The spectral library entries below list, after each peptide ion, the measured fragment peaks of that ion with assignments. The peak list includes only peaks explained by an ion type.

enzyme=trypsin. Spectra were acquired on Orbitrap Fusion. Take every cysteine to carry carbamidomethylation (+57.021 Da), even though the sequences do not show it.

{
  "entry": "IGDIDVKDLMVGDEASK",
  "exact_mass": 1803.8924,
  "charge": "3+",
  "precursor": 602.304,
  "peaks": [[606.27, 1.000, "y6"], [705.34, 0.771, "y7"], [846.41, 0.713, "y16²⁺"], [1064.49, 0.587, "y10"], [129.10, 0.426, "y1-H2O"], [286.14, 0.416, "b3"], [836.38, 0.377, "y8"], [234.14, 0.316, "y2"], [1192.58, 0.278, "y11"], [401.17, 0.244, "internal-GDID"], [856.44, 0.233, "b8"], [817.90, 0.212, "y15²⁺"], [305.18, 0.203, "y3"], [596.80, 0.202, "y11²⁺"], [434.22, 0.201, "y4"], [171.11, 0.192, "b2"], [760.39, 0.192, "y14²⁺"], [201.12, 0.191, "internal-DI-CO"], [229.12, 0.175, "internal-DI"], [646.33, 0.174, "y12²⁺"], [969.53, 0.155, "b9"], [147.11, 0.155, "y1"], [344.14, 0.147, "internal-DID"], [949.46, 0.146, "y9"], [143.12, 0.140, "a2"], [703.85, 0.135, "y13²⁺"], [549.25, 0.100, "y5"], [1100.57, 0.094, "b10"], [203.12, 0.084, "internal-MV-CO"], [488.26, 0.083, "internal-KDLM"], [416.21, 0.081, "y4-H2O"], [272.12, 0.072, "internal-VGD"], [231.12, 0.070, "internal-MV"], [360.16, 0.069, "internal-DLM"], [228.17, 0.068, "internal-VK"], [458.22, 0.068, "internal-DVKD"], [373.13, 0.066, "internal-GDEA"], [613.32, 0.063, "b6"], [428.73, 0.063, "b8²⁺"], [343.20, 0.059, "internal-DVK"], [216.13, 0.057, "y2-H2O"], [353.18, 0.055, "y7²⁺"], [357.21, 0.053, "internal-KDL"]]
}
Confidence in the match: very high

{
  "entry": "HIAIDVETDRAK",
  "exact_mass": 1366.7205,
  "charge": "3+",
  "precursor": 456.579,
  "peaks": [[550.30, 1.000, "b5"], [590.33, 0.923, "y5"], [223.15, 0.706, "a2"], [251.15, 0.699, "b2"], [719.37, 0.685, "y6"], [374.25, 0.355, "y3"], [322.19, 0.342, "b3"], [649.37, 0.299, "b6"], [933.47, 0.269, "y8"], [435.27, 0.227, "b4"], [701.36, 0.224, "y6-H2O"], [818.43, 0.209, "y7"], [185.13, 0.165, "internal-IA"], [201.12, 0.165, "y2-NH3"], [304.18, 0.162, "b3-H2O"], [300.15, 0.160, "internal-AID"], [229.12, 0.132, "internal-ID"], [157.13, 0.125, "internal-IA-CO"]]
}
Confidence in the match: very high

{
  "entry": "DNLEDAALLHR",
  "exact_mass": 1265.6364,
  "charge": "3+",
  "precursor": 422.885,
  "peaks": [[425.26, 1.000, "y3"], [175.12, 0.895, "y1"], [538.35, 0.775, "y4"], [312.18, 0.757, "y2"], [230.08, 0.470, "b2"], [609.38, 0.452, "y5"], [795.45, 0.362, "y7"], [680.42, 0.328, "y6"], [258.11, 0.239, "internal-DAA"], [213.05, 0.219, "b2-NH3"], [212.07, 0.205, "b2-H2O"], [269.68, 0.148, "y4²⁺"], [305.19, 0.137, "y5²⁺"], [202.08, 0.122, "a2"], [358.16, 0.121, "internal-LED"], [340.71, 0.116, "y6²⁺"], [294.17, 0.087, "y2-H2O"], [256.16, 0.083, "internal-AAL"], [453.74, 0.083, "y8-H2O²⁺"], [326.13, 0.076, "b3-NH3"], [157.11, 0.065, "y1-H2O"]]
}
Confidence in the match: very high